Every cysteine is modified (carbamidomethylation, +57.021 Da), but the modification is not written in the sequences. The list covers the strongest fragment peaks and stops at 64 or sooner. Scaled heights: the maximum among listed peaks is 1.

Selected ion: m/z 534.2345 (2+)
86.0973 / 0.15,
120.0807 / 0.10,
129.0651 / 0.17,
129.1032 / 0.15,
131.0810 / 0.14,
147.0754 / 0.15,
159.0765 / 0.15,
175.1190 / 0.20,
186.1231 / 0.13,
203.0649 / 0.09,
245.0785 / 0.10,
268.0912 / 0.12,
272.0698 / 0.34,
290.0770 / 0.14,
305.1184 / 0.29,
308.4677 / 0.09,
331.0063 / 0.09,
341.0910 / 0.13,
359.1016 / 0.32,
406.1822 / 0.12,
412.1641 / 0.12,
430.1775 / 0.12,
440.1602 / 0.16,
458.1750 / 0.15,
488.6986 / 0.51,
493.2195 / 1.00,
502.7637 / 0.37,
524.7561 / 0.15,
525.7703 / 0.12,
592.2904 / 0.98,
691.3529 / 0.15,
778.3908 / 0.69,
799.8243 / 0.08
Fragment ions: y1 +R at 175.12; y3 +AC at 406.18; y4 +S at 493.22; y5 +V at 592.29; y6 +V at 691.35; y7 +S at 778.39; b2 +EC at 290.08; b2-H2O at 272.07; b3-H2O at 359.10; b4-H2O at 458.18; int(SA-CO) at 131.08; int(SA) at 159.08
Peptide: ECSVVSACR (prob. 0.99)
Modified residues: only the fixed ones
Molecular formula: C40H70N14O16S2
Monoisotopic mass: 1066.4536 Da
Precursor error: +0.8 ppm
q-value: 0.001
Organism: Psylliodes chrysocephalus
Neutral mass: 1066.454 Da

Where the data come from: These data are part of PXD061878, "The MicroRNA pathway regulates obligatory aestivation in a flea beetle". This sample is of Psylliodes chrysocephalus origin. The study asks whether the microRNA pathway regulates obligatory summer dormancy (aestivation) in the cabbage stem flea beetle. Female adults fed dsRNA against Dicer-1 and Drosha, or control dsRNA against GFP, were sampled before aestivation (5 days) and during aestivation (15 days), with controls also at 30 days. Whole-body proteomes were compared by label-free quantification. Sample details: material: whole body, adult females (pool of 4). The enzyme used for digestion was trypsin. Peptides were fragmented with HCD and the spectra were recorded on Q Exactive.